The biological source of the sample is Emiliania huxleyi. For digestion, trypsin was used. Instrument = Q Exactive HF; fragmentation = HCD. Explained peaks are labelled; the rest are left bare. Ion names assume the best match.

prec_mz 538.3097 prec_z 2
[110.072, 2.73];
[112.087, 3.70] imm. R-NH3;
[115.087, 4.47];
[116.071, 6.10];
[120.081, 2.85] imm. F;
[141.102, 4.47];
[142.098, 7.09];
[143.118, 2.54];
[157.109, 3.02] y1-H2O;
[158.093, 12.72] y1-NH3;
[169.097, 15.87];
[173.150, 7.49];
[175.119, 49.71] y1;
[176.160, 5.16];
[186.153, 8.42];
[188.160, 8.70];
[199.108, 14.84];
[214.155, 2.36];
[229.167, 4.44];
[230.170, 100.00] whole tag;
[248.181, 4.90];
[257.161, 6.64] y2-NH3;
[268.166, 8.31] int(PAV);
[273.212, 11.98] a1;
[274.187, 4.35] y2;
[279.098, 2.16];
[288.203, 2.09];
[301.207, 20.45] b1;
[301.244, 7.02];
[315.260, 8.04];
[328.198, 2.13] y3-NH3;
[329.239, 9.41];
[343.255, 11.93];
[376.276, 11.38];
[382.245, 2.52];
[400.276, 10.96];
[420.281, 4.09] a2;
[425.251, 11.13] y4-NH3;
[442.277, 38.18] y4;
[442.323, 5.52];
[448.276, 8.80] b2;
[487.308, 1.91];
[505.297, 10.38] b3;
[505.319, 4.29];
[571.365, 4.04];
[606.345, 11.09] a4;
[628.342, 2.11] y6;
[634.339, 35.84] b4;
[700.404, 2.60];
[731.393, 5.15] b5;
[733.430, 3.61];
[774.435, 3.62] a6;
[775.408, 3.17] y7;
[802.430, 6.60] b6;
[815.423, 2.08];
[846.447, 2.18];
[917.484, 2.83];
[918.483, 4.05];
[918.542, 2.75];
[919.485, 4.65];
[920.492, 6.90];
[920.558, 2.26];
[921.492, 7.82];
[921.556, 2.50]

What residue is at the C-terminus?
It is arginine (R).

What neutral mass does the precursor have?
The expression (m/z − 1.00728) × 2 evaluates to 1074.605 Da.

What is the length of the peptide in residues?
Number of residues: 8.

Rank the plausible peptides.
#1 [+229.1629]-AFGEPAVR | 99%

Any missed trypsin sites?
None were missed.